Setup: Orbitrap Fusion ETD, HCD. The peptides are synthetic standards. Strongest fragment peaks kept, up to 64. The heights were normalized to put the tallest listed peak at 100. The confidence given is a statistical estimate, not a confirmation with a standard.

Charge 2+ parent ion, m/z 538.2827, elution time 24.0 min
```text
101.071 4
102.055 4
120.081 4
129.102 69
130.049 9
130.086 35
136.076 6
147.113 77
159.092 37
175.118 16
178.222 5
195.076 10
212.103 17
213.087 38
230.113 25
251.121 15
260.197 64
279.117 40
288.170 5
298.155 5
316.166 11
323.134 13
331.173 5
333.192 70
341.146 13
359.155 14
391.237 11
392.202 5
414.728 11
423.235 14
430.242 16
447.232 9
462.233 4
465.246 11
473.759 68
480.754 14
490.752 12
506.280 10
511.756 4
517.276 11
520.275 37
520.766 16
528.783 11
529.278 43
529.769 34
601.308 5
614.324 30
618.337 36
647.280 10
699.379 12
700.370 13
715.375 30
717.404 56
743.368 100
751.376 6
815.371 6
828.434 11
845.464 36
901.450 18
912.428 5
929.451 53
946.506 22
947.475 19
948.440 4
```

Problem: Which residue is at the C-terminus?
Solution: The residue is lysine (K).

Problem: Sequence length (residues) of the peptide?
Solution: Peptide length = 8 residues.

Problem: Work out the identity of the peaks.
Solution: 147.113 -> y(1) | 333.192 -> y(2) | 462.233 -> y(3) | 618.337 -> y(4) | 717.404 -> y(5) | 845.464 -> y(6) | 423.235 -> y(6)^2 | 946.506 -> y(7) | 473.759 -> y(7)^2 | 130.049 -> b(1) | 359.155 -> b(3) | 614.324 -> b(5) | 743.368 -> b(6) | 929.451 -> b(7) | 129.102 -> y(1)-H2O | 130.086 -> y(1)-NH3 | 316.166 -> y(2)-NH3 | 601.308 -> y(4)-NH3 | 700.370 -> y(5)-NH3 | 828.434 -> y(6)-NH3 | 465.246 -> y(7)-NH3^2 | 213.087 -> b(2)-H2O | 341.146 -> b(3)-H2O | 912.428 -> b(7)-NH3 | 102.055 -> a(1) | 715.375 -> a(6) | 901.450 -> a(7) | 529.278 -> p-H2O^2 | 529.769 -> p-NH3^2 | 212.103 -> int TQ-H2O | 230.113 -> int TQ | 101.071 -> imm Q | 159.092 -> imm W

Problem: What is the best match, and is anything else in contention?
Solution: (+42.01)-STQVREWK
Confidence in the match: 90%